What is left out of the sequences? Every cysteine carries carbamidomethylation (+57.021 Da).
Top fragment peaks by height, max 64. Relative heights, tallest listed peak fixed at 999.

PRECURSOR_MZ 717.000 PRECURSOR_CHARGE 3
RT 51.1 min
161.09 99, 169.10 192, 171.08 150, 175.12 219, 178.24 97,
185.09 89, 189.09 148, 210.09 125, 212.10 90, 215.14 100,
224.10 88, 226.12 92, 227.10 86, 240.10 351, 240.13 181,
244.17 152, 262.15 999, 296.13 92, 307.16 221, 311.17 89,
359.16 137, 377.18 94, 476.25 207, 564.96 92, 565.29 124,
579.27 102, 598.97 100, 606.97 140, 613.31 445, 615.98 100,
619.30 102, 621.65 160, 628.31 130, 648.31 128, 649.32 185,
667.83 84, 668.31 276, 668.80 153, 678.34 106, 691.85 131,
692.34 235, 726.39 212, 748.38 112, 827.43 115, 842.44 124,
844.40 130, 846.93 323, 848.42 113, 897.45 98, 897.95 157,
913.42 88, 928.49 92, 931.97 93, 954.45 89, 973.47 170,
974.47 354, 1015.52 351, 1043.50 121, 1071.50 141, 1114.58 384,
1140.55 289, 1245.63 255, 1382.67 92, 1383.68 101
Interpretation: STS[Phospho]TPNVHMVSTTLHVDSR
Estimated confidence: 80%
Alternatives: STST[Phospho]PNVHMVSTTLHVDSR, probability 15%
Taxon: Mus musculus
Identified fragments for the leading candidate: 161.09 is a2, 171.08 is b2-H2O, 175.12 is y1, 189.09 is b2, 212.10 is PN internal, 215.14 is TL internal, 262.15 is y2, 307.16 is y5 2+, 311.17 is PNV internal, 359.16 is b4-H3PO4, 377.18 is y3, 476.25 is y4, 579.27 is PNVHM internal, 613.31 is y5, 678.34 is PNVHMV internal, 691.85 is y12 2+, 726.39 is y6, 827.43 is y7, 846.93 is y15 2+, 897.45 is y16 2+, 897.95 is y16 2+ M+1, 928.49 is y8, 931.97 is y17-H3PO4 2+, 1015.52 is y9, 1114.58 is y10, 1245.63 is y11, 1382.67 is y12, 1383.68 is y12 M+1

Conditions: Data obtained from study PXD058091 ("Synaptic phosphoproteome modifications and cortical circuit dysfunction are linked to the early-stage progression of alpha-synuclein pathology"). Species: Mus musculus. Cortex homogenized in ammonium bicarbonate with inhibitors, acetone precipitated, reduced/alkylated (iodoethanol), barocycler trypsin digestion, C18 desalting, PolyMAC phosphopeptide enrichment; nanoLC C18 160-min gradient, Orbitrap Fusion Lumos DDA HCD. Conditions of this sample: strain: C57; material: sensorimotor cortex homogenate; treatment: alpha-synuclein preformed fibrils; time: 3 months post-injection; extract: phosphopeptide enrichment (PolyMAC). Proteins were digested with trypsin. The fragmentation method was HCD, and the measurements were made on Orbitrap Fusion Lumos.